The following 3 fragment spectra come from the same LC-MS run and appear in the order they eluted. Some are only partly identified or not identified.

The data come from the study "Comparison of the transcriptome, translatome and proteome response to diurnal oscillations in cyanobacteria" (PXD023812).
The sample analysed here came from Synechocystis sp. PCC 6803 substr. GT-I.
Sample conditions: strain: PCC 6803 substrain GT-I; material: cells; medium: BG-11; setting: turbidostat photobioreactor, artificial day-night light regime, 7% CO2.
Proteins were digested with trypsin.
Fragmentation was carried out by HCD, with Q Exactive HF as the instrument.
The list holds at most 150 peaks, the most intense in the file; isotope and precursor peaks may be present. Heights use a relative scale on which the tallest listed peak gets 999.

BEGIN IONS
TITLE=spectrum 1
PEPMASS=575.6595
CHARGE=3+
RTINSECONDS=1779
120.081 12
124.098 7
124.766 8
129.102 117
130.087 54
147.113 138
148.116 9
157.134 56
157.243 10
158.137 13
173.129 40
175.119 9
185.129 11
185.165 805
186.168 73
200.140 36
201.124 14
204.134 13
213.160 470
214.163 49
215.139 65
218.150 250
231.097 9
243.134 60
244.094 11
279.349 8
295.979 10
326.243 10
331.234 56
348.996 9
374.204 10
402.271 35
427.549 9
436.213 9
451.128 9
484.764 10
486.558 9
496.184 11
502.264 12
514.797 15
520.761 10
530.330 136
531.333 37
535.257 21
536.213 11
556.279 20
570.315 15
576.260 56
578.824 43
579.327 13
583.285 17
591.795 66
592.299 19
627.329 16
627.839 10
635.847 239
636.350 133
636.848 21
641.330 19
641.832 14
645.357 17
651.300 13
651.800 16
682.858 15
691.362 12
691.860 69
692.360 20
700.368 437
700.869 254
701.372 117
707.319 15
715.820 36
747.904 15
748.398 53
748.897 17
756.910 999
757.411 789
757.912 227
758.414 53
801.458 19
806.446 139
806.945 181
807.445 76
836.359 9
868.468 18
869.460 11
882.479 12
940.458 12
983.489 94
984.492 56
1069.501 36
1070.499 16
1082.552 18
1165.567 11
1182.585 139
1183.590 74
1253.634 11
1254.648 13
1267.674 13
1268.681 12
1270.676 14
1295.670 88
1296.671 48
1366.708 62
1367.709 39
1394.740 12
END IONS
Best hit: IVIENQQVRN(deam)GAAIAK
How sure: 99%
Monoisotopic mass: 1723.9581 Da
Matched intensity: 83%
Peak annotations: 129.102 y1-H2O+; 130.087 y1-NH3+; 147.113 y1+; 148.116 y1+ M+1; 157.134 int AI-CO; 158.137 int AI-CO M+1; 185.129 int AI; 185.165 a2+; 186.168 a2+ M+1; 200.140 y2-H2O+; 201.124 y2-NH3+; 213.160 b2+; 214.163 b2+ M+1; 215.139 int IE-CO; 218.150 y2+; 243.134 int IE; 244.094 int EN; 326.243 b3+; 331.234 y3+; 402.271 y4+; 514.797 y10++; 530.330 y6+; 531.333 y6+ M+1; 570.315 y11-NH3++; 578.824 y11++; 579.327 y11++ M+1; 627.329 y12-NH3++; 635.847 y12++; 636.350 y12++ M+1; 636.848 y12++ M+2; 645.357 y7+; 691.362 y13-H2O++; 691.860 y13-NH3++; 692.360 y13-NH3++ M+1; 700.368 y13++; 700.869 y13++ M+1; 701.372 y13++ M+2; 747.904 y14-H2O++; 748.398 y14-NH3++; 748.897 y14-NH3++ M+1; 756.910 y14++; 757.411 y14++ M+1; 757.912 y14++ M+2; 758.414 y14++ M+3; 801.458 y8+; 806.446 y15++; 806.945 y15++ M+1; 807.445 y15++ M+2; 1270.676 y12+; 1394.740 b13+

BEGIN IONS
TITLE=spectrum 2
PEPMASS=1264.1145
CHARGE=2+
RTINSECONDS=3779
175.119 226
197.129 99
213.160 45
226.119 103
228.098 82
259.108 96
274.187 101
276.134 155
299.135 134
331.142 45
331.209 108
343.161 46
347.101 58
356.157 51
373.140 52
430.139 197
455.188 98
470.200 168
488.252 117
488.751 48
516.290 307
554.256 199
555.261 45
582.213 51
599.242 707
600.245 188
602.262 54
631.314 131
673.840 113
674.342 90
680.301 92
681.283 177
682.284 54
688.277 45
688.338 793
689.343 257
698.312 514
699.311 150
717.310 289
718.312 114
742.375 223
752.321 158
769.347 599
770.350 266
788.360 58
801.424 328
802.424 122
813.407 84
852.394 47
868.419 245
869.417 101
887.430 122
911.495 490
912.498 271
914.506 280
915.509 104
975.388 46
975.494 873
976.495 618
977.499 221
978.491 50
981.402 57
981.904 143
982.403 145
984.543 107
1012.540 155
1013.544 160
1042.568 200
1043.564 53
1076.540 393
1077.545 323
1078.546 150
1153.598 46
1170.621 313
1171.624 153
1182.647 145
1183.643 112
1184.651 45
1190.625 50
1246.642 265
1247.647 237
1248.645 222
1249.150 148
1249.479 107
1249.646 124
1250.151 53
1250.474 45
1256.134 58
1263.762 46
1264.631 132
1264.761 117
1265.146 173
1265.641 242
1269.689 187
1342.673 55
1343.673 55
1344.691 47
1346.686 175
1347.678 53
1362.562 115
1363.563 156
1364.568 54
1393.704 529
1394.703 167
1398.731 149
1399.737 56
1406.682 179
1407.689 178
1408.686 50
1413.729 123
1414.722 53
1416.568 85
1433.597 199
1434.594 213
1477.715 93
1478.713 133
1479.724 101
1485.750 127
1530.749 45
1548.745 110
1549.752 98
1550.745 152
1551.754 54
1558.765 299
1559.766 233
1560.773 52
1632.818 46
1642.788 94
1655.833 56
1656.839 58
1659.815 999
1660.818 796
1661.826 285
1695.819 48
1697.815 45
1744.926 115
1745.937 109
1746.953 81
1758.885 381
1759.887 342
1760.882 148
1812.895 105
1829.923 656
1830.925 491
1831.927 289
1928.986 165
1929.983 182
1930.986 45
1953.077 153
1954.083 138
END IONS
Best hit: (+26)-NSAGNEVAVTC(cam)EVQQLLGDNQVR
How sure: 80%
Peak annotations: 175.119 y1+; 228.098 b2+; 274.187 y2+; 299.135 b3+; 343.161 int NEV; 356.157 b4+; 470.200 b5+; 516.290 y4+; 582.213 b6-NH3+; 599.242 b6+; 600.245 b6+ M+1; 631.314 y5+; 680.301 b7-H2O+; 681.283 b7-NH3+; 682.284 b7-NH3+ M+1; 688.338 y6+; 689.343 y6+ M+1; 698.312 b7+; 699.311 b7+ M+1; 752.321 b8-NH3+; 769.347 b8+; 770.350 b8+ M+1; 801.424 y7+; 802.424 y7+ M+1; 868.419 b9+; 869.417 b9+ M+1; 914.506 y8+; 915.509 y8+ M+1; 1042.568 y9+; 1043.564 y9+ M+1; 1153.598 y10-NH3+; 1170.621 y10+; 1171.624 y10+ M+1; 1269.689 y11+; 1398.731 y12+; 1399.737 y12+ M+1; 1558.765 y13+; 1559.766 y13+ M+1; 1560.773 y13+ M+2; 1642.788 y14-NH3+; 1659.815 y14+; 1660.818 y14+ M+1; 1661.826 y14+ M+2; 1758.885 y15+; 1759.887 y15+ M+1; 1760.882 y15+ M+2; 1812.895 y16-NH3+; 1829.923 y16+; 1830.925 y16+ M+1; 1831.927 y16+ M+2; 1928.986 y17+; 1929.983 y17+ M+1; 1930.986 y17+ M+2

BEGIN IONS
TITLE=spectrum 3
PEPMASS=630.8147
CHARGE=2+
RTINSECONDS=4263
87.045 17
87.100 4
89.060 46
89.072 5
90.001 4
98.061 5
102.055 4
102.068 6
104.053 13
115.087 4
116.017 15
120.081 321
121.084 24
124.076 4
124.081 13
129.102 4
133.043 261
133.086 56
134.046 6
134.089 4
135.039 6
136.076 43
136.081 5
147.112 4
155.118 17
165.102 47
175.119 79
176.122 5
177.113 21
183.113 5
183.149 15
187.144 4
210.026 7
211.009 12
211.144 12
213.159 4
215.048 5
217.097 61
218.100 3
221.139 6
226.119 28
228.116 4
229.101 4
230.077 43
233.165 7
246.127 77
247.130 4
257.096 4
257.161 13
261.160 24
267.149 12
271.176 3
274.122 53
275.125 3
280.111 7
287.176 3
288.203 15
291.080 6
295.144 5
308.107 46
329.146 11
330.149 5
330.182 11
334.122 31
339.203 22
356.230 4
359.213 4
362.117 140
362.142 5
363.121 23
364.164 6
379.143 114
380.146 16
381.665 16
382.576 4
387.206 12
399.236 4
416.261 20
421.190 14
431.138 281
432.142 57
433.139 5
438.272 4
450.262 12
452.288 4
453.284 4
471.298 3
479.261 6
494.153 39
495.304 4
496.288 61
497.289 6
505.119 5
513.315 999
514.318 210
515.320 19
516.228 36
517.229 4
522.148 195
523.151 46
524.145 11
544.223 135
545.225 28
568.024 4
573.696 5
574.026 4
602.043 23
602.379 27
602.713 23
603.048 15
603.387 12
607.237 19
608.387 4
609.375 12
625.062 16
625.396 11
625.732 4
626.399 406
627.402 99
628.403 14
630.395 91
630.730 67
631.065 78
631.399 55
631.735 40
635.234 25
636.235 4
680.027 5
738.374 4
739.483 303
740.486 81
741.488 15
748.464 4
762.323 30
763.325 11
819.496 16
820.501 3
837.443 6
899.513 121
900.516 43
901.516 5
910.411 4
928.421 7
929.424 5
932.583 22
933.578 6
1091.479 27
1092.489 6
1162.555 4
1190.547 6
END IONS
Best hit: C(pyrocam)AFC(cam)IIPQLR
How sure: 70%
Peak annotations: 116.017 a1+; 120.081 immonium F; 121.084 immonium F M+1; 133.043 immonium C(cam); 134.046 immonium C(cam) M+1; 175.119 y1+; 176.122 y1+ M+1; 183.149 int IP-CO; 211.144 int IP; 215.048 b2+; 226.119 int PQ; 246.127 int C(cam)I-CO; 247.130 int C(cam)I-CO M+1; 271.176 y2-NH3+; 274.122 int C(cam)I; 275.125 int C(cam)I M+1; 280.111 int FC(cam)-CO; 288.203 y2+; 308.107 int FC(cam); 334.122 a3+; 339.203 int IPQ; 362.117 b3+; 363.121 b3+ M+1; 379.143 int AFC(cam); 380.146 int AFC(cam) M+1; 387.206 int C(cam)II; 399.236 y3-NH3+; 416.261 y3+; 421.190 int FC(cam)I; 450.262 y7++; 452.288 int IIPQ; 494.153 a4+; 495.304 y4-H2O+; 496.288 y4-NH3+; 497.289 y4-NH3+ M+1; 513.315 y4+; 514.318 y4+ M+1; 515.320 y4+ M+2; 522.148 b4+; 523.151 b4+ M+1; 607.237 a5+; 609.375 y5-NH3+; 626.399 y5+; 627.402 y5+ M+1; 628.403 y5+ M+2; 635.234 b5+; 636.235 b5+ M+1; 739.483 y6+; 740.486 y6+ M+1; 741.488 y6+ M+2; 899.513 y7+; 900.516 y7+ M+1; 901.516 y7+ M+2